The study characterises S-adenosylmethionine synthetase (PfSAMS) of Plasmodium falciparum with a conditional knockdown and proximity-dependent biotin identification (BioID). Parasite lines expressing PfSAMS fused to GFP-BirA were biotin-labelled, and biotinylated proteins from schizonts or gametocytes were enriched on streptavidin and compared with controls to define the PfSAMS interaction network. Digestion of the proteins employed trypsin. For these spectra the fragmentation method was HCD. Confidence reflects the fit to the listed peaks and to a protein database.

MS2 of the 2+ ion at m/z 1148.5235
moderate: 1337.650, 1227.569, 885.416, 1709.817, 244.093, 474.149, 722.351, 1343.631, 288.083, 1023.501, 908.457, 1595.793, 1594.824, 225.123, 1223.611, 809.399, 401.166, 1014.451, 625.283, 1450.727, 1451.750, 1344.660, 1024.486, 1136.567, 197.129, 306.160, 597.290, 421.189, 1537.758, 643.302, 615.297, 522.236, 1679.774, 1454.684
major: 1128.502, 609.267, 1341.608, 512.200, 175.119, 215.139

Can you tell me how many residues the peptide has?
The peptide has 20 residues.

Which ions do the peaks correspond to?
175.119 = y1; 244.093 = b2; 306.160 = y2; 401.166 = int(DIDG); 474.149 = b4; 809.399 = y6; 908.457 = y7; 1023.501 = y8; 1136.567 = y9; 1223.611 = y10; 1337.650 = y11; 1450.727 = y12; 1537.758 = y13; 1709.817 = y15

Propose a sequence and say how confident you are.
NEDDIDGSINSLDVFNEIMR, almost certain, 99%
Further peaks fit a co-eluting peptide: ELGDDIVQGLVHLNEDQNLNVNEYISTMDR (3+, m/z 1148.56): 421.189 = y3; 522.236 = y4; 609.267 = y5; 722.351 = y6; 885.416 = y7; 1014.451 = y8; 1128.502 = y9; 1227.569 = y10; 1341.608 = y11